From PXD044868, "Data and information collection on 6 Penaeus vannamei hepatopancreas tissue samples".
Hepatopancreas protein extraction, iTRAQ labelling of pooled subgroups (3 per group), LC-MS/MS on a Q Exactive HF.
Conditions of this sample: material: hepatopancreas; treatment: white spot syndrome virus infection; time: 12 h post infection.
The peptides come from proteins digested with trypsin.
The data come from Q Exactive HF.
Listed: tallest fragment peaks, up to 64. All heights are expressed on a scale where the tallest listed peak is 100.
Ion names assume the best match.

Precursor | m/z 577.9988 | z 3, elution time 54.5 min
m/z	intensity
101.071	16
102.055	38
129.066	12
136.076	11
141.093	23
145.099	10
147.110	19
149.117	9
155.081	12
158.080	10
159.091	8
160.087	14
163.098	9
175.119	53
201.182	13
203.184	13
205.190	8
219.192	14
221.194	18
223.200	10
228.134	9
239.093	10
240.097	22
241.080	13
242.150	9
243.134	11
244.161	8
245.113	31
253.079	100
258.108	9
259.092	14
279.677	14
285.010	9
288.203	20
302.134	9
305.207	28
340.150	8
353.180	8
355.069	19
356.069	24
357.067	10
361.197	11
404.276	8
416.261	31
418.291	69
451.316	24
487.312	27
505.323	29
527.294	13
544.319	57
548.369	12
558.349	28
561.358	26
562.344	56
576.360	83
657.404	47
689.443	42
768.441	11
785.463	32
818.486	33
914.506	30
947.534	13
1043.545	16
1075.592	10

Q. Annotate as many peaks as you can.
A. 175.119 = y1, 288.203 = y2, 416.261 = y3, 544.319 = y4, 657.404 = y5, 785.463 = y6, 914.506 = y7, 1043.545 = y8, 418.291 = b1, 505.323 = b2, 576.360 = b3, 689.443 = b4, 818.486 = b5, 947.534 = b6, 1075.592 = b7, 527.294 = y4-NH3, 768.441 = y6-NH3, 487.312 = b2-H2O, 558.349 = b3-H2O, 548.369 = a3, 240.097 = int(EQ-H2O), 241.080 = int(EE-H2O), 242.150 = int(QL), 243.134 = int(LE), 258.108 = int(EQ), 259.092 = int(EE), 101.071 = Q immonium, 102.055 = E immonium

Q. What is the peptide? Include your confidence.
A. [+304.2054]-ISALEEQLQQIR
Conf.: 0.99
Next best: nothing close

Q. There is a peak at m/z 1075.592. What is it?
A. m/z 1075.592 is labelled b7, which refers to the first 7 residues (ISALEEQ), charge 1+.

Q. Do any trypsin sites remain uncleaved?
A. Missed sites: 0.